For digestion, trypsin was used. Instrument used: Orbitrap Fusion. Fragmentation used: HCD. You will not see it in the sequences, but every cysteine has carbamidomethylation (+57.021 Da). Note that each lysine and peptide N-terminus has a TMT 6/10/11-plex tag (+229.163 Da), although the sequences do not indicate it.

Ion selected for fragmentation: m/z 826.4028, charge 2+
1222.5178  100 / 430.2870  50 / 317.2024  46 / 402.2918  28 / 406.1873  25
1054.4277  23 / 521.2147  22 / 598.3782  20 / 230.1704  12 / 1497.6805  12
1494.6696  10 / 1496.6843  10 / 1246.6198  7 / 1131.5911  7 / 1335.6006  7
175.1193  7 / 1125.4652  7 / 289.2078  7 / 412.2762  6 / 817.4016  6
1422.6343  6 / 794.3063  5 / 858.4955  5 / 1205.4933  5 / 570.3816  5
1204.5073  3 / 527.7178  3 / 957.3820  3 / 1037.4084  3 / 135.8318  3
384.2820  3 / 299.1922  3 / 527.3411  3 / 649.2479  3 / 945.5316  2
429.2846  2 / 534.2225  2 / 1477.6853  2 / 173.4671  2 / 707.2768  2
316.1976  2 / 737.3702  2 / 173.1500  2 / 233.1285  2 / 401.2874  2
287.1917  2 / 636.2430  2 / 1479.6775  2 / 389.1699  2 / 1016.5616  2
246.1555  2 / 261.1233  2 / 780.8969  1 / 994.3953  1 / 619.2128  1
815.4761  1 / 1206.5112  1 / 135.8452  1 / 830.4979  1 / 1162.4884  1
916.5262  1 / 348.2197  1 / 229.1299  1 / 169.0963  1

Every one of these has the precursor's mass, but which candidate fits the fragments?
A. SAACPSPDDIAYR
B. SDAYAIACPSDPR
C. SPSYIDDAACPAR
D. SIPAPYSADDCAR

Choice D (SIPAPYSADDCAR). Matches among the b and y ions: 4 for A, 5 for B, 5 for C and 23 for D.

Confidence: very strong, 99%
Ion assignments:
y1 +R: 175.1193
y2 +A: 246.1555
y3 +C: 406.1873
y4 +D: 521.2147
y5 +D: 636.2430
y6 +A: 707.2768
y7 +S: 794.3063
y8 +Y: 957.3820
y9 +P: 1054.4277
y9 2+: 527.7178
y10 +A: 1125.4652
y11 +P: 1222.5178
y12 +I: 1335.6006
b1 +S: 317.2024
b2 +I: 430.2870
b3 +P: 527.3411
b4 +A: 598.3782
b6 +PY: 858.4955
b7 +S: 945.5316
b8 +A: 1016.5616
b9 +D: 1131.5911
b10 +D: 1246.6198
b12 +CA: 1477.6853
y2-NH3: 229.1299
y5-NH3: 619.2128
y9-NH3: 1037.4084
y11-H2O: 1204.5073
y11-NH3: 1205.4933
b2-H2O: 412.2762
a1: 289.2078
a2: 402.2918
a4: 570.3816
a6: 830.4979
p-H2O 2+: 817.4016
PA internal: 169.0963
PY-CO internal: 233.1285
PY internal: 261.1233
PYSAD internal: 534.2225
PYSADD internal: 649.2479
whole tag: 230.1704